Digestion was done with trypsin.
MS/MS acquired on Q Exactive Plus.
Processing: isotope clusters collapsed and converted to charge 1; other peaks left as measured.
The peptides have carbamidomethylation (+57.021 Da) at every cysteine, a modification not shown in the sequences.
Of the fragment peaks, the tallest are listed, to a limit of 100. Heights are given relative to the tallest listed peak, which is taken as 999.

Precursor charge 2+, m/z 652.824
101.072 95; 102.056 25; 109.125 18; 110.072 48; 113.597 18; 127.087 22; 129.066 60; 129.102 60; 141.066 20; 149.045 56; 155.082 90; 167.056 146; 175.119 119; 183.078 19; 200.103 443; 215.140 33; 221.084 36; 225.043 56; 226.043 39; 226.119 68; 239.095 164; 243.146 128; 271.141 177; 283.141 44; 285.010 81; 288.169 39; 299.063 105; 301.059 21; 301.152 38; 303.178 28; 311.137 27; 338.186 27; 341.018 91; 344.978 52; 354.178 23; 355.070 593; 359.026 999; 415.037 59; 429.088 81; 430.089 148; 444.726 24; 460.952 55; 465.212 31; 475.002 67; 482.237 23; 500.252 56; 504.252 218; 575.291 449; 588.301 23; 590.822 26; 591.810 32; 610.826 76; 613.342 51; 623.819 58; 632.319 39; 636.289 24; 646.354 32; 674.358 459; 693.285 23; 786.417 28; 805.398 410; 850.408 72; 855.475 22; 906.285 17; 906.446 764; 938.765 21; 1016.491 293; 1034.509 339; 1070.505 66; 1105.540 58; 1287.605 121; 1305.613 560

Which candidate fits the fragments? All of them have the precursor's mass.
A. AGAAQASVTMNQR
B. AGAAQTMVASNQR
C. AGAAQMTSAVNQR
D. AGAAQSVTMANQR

The answer is B.

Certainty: near certain
Ions assigned: 906.446 [y8], 674.358 [y6], 575.291 [y5], 200.103 [b3], 805.398 [y7], 1034.509 [y9], 1016.491 [y9-H2O], 504.252 [y4], 271.141 [b4], 243.146 [a4], 175.119 [y1], 101.072 [a2], 129.066 [b2], 1105.540 [y10], 500.252 [b6], 283.141 [int. AQT-H2O], 301.152 [int. AQT], 303.178 [y2], 444.726 [y8-H2O²⁺], 482.237 [b6-H2O]